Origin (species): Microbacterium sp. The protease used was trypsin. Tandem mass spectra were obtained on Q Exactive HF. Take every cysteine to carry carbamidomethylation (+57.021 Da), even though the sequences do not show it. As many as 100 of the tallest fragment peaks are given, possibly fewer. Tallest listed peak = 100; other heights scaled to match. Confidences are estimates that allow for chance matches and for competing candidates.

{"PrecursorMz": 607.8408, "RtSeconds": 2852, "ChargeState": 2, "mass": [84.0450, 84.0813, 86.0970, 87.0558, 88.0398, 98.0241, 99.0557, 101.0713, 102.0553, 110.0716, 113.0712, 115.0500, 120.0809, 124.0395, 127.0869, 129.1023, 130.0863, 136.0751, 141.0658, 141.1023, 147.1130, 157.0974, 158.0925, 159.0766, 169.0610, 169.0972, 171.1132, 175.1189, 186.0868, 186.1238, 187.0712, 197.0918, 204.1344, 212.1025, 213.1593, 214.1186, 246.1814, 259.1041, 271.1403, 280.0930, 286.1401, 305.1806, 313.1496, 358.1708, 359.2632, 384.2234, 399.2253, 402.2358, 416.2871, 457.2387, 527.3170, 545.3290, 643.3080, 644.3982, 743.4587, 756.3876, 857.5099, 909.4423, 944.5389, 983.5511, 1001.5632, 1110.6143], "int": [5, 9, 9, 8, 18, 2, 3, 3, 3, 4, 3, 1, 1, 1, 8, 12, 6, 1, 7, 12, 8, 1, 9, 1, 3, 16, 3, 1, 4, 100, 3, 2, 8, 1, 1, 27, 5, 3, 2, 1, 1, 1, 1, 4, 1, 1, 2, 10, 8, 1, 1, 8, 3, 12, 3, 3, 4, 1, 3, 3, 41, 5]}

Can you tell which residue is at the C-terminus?
Residue: lysine (K).

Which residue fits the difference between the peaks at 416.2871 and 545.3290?
Observed 129.0419, residue mass 129.0426, matched to glutamate (E).

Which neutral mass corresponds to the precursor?
Result 1213.667 Da; calc: (m/z − 1.00728) × 2.

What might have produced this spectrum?
NVGSNVVEGIVK (99%)

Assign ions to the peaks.
y1 (147.1130) | y2 (246.1814) | y3 (359.2632) | y4 (416.2871) | y5 (545.3290) | y6 (644.3982) | y8 (857.5099) | y9 (944.5389) | y10 (1001.5632) | b2 (214.1186) | b3 (271.1403) | b4 (358.1708) | y1-H2O (129.1023) | y1-NH3 (130.0863) | y5-H2O (527.3170) | y10-H2O (983.5511) | b2-NH3 (197.0918) | a1 (87.0558) | a2 (186.1238) | int VG (157.0974) | int EG-CO (159.0766) | int EG-H2O (169.0610) | int GI (171.1132) | int EG (187.0712) | int IV (213.1593) | int GSN (259.1041) | int VEG (286.1401) | int VEGI (399.2253) | immonium E-H2O (84.0450) | immonium K-NH3 (84.0813) | immonium L/I (86.0970) | immonium E (102.0553)